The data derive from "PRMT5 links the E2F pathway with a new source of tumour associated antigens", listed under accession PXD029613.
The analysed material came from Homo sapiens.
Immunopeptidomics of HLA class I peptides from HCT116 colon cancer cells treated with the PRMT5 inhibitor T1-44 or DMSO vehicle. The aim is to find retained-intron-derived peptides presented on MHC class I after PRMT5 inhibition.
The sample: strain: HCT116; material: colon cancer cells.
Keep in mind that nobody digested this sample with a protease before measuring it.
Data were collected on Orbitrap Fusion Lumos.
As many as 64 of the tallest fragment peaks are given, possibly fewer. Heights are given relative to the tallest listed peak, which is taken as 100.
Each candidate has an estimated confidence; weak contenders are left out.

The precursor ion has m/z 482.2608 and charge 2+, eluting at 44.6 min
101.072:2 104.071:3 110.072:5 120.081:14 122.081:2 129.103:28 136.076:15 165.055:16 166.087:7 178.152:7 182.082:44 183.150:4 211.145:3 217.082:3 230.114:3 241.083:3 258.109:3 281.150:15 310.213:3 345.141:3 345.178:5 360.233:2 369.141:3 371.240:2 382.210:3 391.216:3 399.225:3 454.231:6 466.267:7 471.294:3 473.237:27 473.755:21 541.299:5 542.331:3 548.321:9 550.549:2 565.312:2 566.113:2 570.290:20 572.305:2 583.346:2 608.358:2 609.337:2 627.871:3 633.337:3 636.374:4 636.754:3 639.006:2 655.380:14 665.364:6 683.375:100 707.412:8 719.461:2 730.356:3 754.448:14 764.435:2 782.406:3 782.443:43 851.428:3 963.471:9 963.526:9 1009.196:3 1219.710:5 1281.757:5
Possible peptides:
1) QESKLPVY - 0.65
2) QESKPLVY - 0.30
Two adjacent residues could be the other way round.
Matched peaks for the first candidate: {"a1": 101.07, "immonium Y": 136.08, "y1": 182.08, "int. LP-CO": 183.15, "int. LP": 211.15, "int. ES": 217.08, "a2": 230.11, "b2-NH3": 241.08, "b2": 258.11, "y2": 281.15, "int. LPV": 310.21, "b3": 345.14, "int. ESK": 345.18, "b4": 473.24, "a6": 655.38, "b6-H2O": 665.36, "b6": 683.38, "a7": 754.45, "b7-H2O": 764.44, "b7": 782.44}